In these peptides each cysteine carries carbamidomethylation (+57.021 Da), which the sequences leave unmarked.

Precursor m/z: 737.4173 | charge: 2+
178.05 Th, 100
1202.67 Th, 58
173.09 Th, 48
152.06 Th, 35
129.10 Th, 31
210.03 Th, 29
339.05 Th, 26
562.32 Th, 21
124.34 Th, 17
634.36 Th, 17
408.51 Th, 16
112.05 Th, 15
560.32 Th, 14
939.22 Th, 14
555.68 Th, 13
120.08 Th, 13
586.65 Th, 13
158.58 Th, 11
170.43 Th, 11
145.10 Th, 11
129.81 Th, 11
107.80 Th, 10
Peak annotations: {"562.32": "y6", "1202.67": "y12", "173.09": "b2", "129.10": "y1-H2O", "145.10": "a2"}
Best candidate: TAVGQTIQIGSGITK
Reliability: 60%
Other candidates: something else [40%]

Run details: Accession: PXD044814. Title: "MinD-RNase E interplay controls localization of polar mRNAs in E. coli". The sample analysed here came from Escherichia coli. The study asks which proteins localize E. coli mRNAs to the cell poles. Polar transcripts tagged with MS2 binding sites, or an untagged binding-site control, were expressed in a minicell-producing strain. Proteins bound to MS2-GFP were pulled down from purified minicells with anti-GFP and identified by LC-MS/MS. Sample details: strain: chi1488 (minicell-producing); material: minicells (cell poles); extract: anti-GFP pull-down of MS2-GFP-bound RNA, on-bead tryptic digest. Digestion of the proteins employed trypsin. The mass spectrometer was Q Exactive Plus. Where isotope peaks gave a fragment's charge, it was converted to its singly charged m/z.